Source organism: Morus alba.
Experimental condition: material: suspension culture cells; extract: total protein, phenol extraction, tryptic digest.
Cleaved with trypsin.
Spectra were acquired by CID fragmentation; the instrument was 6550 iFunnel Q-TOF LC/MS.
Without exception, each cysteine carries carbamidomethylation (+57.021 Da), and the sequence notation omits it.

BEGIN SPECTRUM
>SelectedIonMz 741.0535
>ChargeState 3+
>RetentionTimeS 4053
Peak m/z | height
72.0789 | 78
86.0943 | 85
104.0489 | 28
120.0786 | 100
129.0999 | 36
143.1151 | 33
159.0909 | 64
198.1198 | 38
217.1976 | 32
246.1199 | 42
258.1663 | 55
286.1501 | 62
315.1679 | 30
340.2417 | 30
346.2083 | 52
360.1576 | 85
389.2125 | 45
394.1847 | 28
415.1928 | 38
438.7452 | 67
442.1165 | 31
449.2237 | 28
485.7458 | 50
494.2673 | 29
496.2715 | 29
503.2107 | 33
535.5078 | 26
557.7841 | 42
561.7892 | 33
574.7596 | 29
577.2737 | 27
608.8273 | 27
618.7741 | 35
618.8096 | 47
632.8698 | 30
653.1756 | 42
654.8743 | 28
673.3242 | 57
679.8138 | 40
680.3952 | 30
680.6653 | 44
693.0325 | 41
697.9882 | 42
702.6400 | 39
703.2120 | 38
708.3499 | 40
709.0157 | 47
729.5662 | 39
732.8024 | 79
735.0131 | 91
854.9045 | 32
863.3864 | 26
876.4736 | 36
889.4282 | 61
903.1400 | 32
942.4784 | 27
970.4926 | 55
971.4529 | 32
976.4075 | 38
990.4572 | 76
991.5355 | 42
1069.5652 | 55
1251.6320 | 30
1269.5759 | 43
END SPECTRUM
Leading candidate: GSDSRPLTGVVFEPFEEVKK
Certainty: 60%
Measured neutral mass: 2220.139 Da
Peak annotations: 72.0789 [immonium V], 86.0943 [immonium L/I], 120.0786 [immonium F], 438.7452 [y7^2+], 485.7458 [b10^2+], 494.2673 [y8-H2O^2+], 503.2107 [internal EPFE], 608.8273 [b12^2+], 693.0325 [y18^3+], 876.4736 [y7], 970.4926 [b10], 1069.5652 [b11]